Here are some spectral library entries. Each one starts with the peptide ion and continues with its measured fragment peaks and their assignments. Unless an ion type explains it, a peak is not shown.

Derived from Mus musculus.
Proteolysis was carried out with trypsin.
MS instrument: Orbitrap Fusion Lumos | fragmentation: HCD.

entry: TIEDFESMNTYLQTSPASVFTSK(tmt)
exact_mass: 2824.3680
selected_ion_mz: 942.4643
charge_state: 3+
peakList:
  120.081: 26  # imm(F)
  136.076: 34  # imm(Y)
  141.102: 9  # internal-PA-CO
  169.097: 13  # internal-PA
  185.092: 6  # internal-SP
  187.144: 65  # a2
  198.087: 7  # internal-NT-H2O
  215.139: 18  # b2
  216.098: 7  # internal-NT
  230.170: 42  # cleaved tag
  238.118: 28  # internal-SPA-H2O
  242.149: 6  # internal-LQ
  245.077: 5  # internal-ED
  256.129: 16  # internal-SPA
  277.118: 7  # internal-FE
  355.198: 5  # internal-PASV
  376.276: 54  # y1
  392.145: 7  # internal-EDF
  459.208: 5  # b4
  463.308: 53  # y2
  533.309: 7  # y8^2+
  564.355: 68  # y3
  588.268: 5  # b5-H2O
  693.412: 8  # y4-H2O
  711.424: 100  # y4
  810.492: 24  # y5
  879.505: 10  # y6-H2O
  897.523: 30  # y6
  968.561: 13  # y7
  1047.603: 9  # y8-H2O
  1065.614: 67  # y8
  1150.476: 8  # b10-H2O
  1152.646: 14  # y9
  1253.693: 11  # y10
  1381.752: 5  # y11
ID confidence: 99%

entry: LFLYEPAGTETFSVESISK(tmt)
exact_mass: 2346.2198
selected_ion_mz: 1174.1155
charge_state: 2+
peakList:
  120.081: 23  # imm(F)
  136.076: 22  # imm(Y)
  141.102: 6  # internal-PA-CO
  169.097: 9  # internal-PA
  226.119: 13  # internal-PAG
  230.170: 28  # cleaved tag
  233.165: 65  # a2
  249.160: 25  # internal-LY-CO
  261.160: 100  # b2
  265.118: 5  # internal-YE-CO
  277.155: 18  # internal-LY
  293.113: 26  # internal-YE
  327.167: 9  # internal-PAGT
  374.244: 22  # b3
  376.276: 33  # y1
  406.197: 17  # internal-LYE
  424.223: 5  # internal-FLY
  456.209: 12  # internal-PAGTE
  463.308: 62  # y2
  553.266: 4  # internal-FLYE
  557.257: 6  # internal-PAGTET
  576.392: 21  # y3
  663.424: 53  # y4
  774.456: 10  # y5-H2O
  792.466: 54  # y5
  891.535: 27  # y6
  960.557: 4  # y7-H2O
  978.567: 53  # y7
  1125.635: 25  # y8
  1226.683: 24  # y9
  1355.724: 11  # y10
  1356.728: 11  # y10 isotope
  1456.772: 5  # y11
  1457.776: 6  # y11 isotope
  1513.794: 10  # y12
  1514.797: 14  # y12 isotope
  1584.830: 5  # y13
  1585.834: 8  # y13 isotope
  1663.872: 4  # y14-H2O
  1681.883: 22  # y14
  1682.886: 43  # y14 isotope
ID confidence: 99%